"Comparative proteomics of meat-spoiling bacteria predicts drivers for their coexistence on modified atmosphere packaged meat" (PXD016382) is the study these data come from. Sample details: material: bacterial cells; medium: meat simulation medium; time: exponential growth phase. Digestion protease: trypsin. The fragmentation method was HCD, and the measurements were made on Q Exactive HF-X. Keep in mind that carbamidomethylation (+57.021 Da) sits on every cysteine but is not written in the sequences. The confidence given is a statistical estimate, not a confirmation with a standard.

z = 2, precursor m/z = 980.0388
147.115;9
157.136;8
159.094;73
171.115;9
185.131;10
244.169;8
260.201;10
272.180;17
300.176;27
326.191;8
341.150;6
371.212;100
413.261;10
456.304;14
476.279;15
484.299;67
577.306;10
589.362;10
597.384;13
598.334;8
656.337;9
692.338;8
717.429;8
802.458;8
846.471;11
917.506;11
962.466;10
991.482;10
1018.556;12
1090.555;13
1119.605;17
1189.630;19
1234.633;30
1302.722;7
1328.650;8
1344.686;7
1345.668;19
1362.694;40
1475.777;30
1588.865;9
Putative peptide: AIWLIQDTTAEQLSELK
Reliability: 0.99
PTMs: none | Molecular formula: C88H143N21O29 | Calculated monoisotopic mass: 1958.0361 Da | Intensity explained: 80% | Backbone bonds with an ion: 14 of 16 | Source protein: Hydroxyacid dehydrogenase (CKN69_07155, A0A7Z8G4I7) | Neutral mass: 1958.063 Da | Order not shown by the fragments: A1-I2, S14-E15
Assigned peaks:
147.115,y1
157.136,a2
159.094,immonium W
185.131,b2
260.201,y2
272.180,int. IW-CO
300.176,int. IW
371.212,b3
413.261,int. IWL
456.304,a4
476.279,y4
484.299,b4
589.362,y5
597.384,b5
717.429,y6
846.471,y7
917.506,y8
1018.556,y9
1119.605,y10
1234.633,y11
1344.686,y12-H2O
1345.668,y12-NH3
1362.694,y12
1475.777,y13
1588.865,y14